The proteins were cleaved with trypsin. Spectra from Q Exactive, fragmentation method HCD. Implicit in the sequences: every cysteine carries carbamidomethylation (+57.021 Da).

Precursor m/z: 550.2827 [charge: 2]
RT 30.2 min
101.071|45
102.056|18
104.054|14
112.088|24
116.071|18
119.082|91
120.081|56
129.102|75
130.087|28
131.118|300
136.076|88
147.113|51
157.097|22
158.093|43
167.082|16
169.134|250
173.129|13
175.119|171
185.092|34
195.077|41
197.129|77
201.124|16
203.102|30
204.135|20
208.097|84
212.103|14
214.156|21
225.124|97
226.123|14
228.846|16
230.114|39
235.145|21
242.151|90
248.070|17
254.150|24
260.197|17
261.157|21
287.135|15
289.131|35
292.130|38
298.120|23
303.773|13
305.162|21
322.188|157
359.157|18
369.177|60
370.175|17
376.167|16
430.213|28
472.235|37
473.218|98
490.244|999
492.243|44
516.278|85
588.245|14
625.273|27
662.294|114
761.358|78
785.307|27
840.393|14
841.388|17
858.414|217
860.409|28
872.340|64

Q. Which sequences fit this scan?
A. {"LQPVGDPSMR": "99%"}

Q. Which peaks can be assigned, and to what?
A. 490.244 y4, 169.134 PV-CO internal, 858.414 y8, 175.119 y1, 662.294 y6, 473.218 y4-NH3, 225.124 b2-NH3, 242.151 b2, 761.358 y7, 197.129 PV internal, 129.102 VG-CO internal, 369.177 PVGD internal, 101.071 Q immonium, 158.093 y1-NH3, 472.235 y4-H2O, 289.131 y2-NH3, 185.092 PS internal, 112.088 R-NH3 immonium, 254.150 PVG internal, 157.097 VG internal, 214.156 a2, 841.388 y8-NH3, 376.167 y3-NH3, 167.082 PS-H2O internal, 104.054 M immonium, 588.245 y5-NH3

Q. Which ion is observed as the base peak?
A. The peak at m/z 490.244 is y4: the last 4 residues (PSMR), charge 1+.

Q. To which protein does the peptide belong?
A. Titin (sls, Q9I7U4), residues 1314 to 1323.